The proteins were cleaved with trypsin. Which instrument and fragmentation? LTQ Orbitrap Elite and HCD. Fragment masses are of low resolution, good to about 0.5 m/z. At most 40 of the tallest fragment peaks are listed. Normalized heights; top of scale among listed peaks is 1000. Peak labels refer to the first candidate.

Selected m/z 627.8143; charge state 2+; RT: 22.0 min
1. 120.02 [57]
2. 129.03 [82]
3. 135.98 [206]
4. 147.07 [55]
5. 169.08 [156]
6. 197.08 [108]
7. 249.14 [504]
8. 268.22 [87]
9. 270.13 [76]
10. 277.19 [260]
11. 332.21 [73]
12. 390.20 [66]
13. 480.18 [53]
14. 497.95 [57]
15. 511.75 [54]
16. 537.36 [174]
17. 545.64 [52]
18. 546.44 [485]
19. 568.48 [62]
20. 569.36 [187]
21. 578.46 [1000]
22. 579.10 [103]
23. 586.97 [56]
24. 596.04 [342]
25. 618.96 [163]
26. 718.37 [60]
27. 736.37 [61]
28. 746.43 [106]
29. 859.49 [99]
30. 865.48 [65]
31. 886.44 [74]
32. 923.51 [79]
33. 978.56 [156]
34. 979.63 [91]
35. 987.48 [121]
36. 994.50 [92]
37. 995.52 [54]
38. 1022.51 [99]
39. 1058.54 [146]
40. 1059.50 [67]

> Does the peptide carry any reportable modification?
Yes. To report: oxidation on M6 and oxidation on M7.

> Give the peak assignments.
y1: 147.07
y3: 332.21
y7: 886.44
y8: 987.48
y9: 1058.54
y10++: 578.46
b2: 197.08
b3: 268.22
b8: 923.51
y1-H2O: 129.03
y10-H2O++: 569.36
a2: 169.08
parent-H2O++: 618.96
imm(F): 120.02
y9 iso1: 1059.50

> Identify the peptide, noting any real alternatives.
VPATFM(ox)M(ox)IGQK - 0.99

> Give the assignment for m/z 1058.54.
The peak at m/z 1058.54 is y9: the last 9 residues (ATFMMIGQK), charge 1+.

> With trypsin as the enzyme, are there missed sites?
No, none.

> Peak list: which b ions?
b2, b3 and b8.

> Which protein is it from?
cellulase (Ccel_0286, B8I593, Ruminiclostridium cellulolyticum), residues 132 to 142.